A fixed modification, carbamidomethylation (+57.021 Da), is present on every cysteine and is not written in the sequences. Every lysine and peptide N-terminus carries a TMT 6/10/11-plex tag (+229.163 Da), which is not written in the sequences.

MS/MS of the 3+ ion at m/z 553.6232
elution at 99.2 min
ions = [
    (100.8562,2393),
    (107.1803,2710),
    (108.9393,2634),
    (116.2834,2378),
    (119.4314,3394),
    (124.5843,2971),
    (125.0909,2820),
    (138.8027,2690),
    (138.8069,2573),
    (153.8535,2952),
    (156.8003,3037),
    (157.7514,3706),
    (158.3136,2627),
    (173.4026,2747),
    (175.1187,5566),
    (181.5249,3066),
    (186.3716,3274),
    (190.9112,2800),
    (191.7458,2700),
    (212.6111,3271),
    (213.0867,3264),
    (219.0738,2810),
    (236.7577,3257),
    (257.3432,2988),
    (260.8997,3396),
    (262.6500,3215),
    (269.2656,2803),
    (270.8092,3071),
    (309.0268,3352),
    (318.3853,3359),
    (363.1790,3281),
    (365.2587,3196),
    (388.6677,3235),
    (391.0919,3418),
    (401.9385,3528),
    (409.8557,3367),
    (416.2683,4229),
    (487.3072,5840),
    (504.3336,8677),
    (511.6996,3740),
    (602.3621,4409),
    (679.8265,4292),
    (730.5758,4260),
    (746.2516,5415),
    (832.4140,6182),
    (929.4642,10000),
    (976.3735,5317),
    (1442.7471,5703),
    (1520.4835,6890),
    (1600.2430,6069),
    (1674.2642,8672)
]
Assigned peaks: 175.12 (y1), 602.36 (y5), 832.41 (y7), 929.46 (y8), 416.27 (b2), 487.31 (b3)
Matches:
1. VSAQDPDDNSILR (99%)
Monoisotopic mass: 1657.8474 Da | Error: +0.2 ppm | Bonds covered: 6 of 12 | Protein match: cellulase (MGAL_10B058072, A0A8B6CAT4) | Protein's organism: Mytilus galloprovincialis | Precursor neutral mass: 1657.848 Da

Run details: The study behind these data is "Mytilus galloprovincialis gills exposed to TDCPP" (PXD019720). Sample from Mytilus galloprovincialis. Recorded for this sample: run type: fraction series; material: gills; mixed conditions: control, solvent control (acetone) and TDCPP 10 µg/L at 7 and 28 days; extract: high pH reversed-phase peptide fraction; fraction: fraction 1. Proteolysis: trypsin. Measurements were performed with LTQ Orbitrap Elite as the instrument.